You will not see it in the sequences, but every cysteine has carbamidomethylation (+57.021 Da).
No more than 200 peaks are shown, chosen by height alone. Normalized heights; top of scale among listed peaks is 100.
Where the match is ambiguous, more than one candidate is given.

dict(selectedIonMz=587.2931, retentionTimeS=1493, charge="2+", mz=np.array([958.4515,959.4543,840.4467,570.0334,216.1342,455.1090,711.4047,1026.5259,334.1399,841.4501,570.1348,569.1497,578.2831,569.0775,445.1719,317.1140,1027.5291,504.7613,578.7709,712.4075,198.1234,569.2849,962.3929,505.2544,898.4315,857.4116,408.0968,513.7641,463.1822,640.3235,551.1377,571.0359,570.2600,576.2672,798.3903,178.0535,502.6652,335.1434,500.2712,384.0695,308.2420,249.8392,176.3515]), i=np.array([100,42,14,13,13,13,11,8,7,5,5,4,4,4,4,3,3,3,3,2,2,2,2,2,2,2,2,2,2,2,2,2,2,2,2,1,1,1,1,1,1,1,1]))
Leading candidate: SKPPSTIEWE [almost certain, 99%]
Precursor error: +0.2 ppm
Share of listed intensity explained: 76%
Residues the ladder does not order: S1-K2, P3-T6
Explained peaks: 198.1234: b2-H2O | 216.1342: b2 | 334.1399: y2 | 335.1434: y2 isotope | 445.1719: y3-H2O | 463.1822: y3 | 504.7613: b9-H2O++ | 505.2544: b9-NH3++ | 513.7641: b9++ | 576.2672: y4 | 578.2831: precursor-H2O++ | 711.4047: b7 | 712.4075: b7 isotope | 840.4467: b8 | 841.4501: b8 isotope | 958.4515: y8 | 959.4543: y8 isotope | 1026.5259: b9 | 1027.5291: b9 isotope

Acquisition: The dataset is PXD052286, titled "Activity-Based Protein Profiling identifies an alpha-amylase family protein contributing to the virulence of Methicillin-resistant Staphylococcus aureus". The sample was taken from Staphylococcus aureus. Sample conditions: strain: USA300 JE2; material: cells; medium: tryptic soy agar with 100 mM MgCl2; time: 24 h growth; extract: streptavidin enrichment of probe-labelled proteins. Protease used: trypsin. Instrument: LTQ Orbitrap (fragmentation by CID).